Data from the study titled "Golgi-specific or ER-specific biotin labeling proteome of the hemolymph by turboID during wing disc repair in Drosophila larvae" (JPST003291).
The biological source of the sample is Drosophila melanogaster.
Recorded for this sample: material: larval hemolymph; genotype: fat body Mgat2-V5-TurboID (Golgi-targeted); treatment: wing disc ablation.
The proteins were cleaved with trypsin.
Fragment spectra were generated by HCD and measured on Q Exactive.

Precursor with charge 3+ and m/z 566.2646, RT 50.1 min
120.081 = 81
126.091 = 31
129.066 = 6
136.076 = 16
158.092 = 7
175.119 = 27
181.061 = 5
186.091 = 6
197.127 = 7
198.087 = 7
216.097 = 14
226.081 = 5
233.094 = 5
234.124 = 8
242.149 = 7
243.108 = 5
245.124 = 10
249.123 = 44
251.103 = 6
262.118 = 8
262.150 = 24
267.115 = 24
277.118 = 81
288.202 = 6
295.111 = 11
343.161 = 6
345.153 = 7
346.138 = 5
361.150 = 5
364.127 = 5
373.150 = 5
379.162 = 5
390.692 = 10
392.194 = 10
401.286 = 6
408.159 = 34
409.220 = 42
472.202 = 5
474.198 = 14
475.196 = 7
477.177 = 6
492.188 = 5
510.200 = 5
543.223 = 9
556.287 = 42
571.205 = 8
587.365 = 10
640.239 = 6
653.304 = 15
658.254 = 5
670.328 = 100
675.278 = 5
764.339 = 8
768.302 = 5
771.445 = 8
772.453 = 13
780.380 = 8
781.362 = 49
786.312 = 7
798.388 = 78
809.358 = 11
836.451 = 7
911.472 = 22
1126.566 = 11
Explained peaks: imm F at 120.081, imm Y at 136.076, y1-NH3 at 158.092, y1 at 175.119, internal SQ-H2O at 198.087, internal SQ at 216.097, internal YS-H2O at 233.094, internal NF-CO at 234.124, internal QI at 242.149, internal QN at 243.108, y2-NH3 at 245.124, a2 at 249.123, internal YS at 251.103, internal NF at 262.118, y2 at 262.150, internal MY-CO at 267.115, b2 at 277.118, internal MY at 295.111, internal YSQ-H2O at 361.150, internal YSQ at 379.162, y6-H2O 2+ at 390.692, y3-NH3 at 392.194, b3 at 408.159, y3 at 409.220, internal MYSQ at 510.200, y4 at 556.287, b5-H2O at 640.239, y5-NH3 at 653.304, b5 at 658.254, y5 at 670.328, b6-H2O at 768.302, y6-H2O at 780.380, y6-NH3 at 781.362, b6 at 786.312, y6 at 798.388, y7 at 911.472, y9 at 1126.566
Putative peptide: FEMYSQIQNFFSR
Probability: 0.99
Mods: none | Molecular formula: C78H109N19O22S | Calculated monoisotopic mass: 1695.7715 Da | Error: +0.3 ppm | Explained intensity: 80%